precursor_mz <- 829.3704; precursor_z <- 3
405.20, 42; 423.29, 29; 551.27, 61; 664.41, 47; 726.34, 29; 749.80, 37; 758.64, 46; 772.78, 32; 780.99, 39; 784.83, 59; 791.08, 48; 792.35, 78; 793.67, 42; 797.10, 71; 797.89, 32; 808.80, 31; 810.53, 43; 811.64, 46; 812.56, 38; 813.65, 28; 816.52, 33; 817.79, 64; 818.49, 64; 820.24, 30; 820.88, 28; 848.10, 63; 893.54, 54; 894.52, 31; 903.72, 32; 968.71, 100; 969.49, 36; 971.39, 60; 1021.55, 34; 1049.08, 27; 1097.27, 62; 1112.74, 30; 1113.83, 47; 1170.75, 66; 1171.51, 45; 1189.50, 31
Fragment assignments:
423.29 → y3
551.27 → y4
664.41 → y5
792.35 → y6
893.54 → y7
1021.55 → y8
758.64 → y12^2
971.39 → b9
1189.50 → b11
848.10 → b15^2
968.71 → b17^2
1097.27 → b19^2
1170.75 → b20^2
726.34 → b8-H3PO4
797.10 → prec-H3PO4^3
894.52 → y7 13C
ID: IEGGSS[Phospho]NVFSMFEQTQIQEFK (45%); or IEGGS[Phospho]SNVFSMFEQTQIQEFK (40%); or something else (15%)
The peaks do not settle the modification site.
Measured neutral mass: 2485.089 Da

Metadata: Sampled organism(s): Mus musculus. Experimental condition: material: heart; extract: phosphopeptide enrichment (Fe-IMAC); method: LTQ Orbitrap Velos, CID ion trap MS/MS. Digested with trypsin. The method of fragmentation was CID. MS2 resolution: low (0.5 m/z tolerance).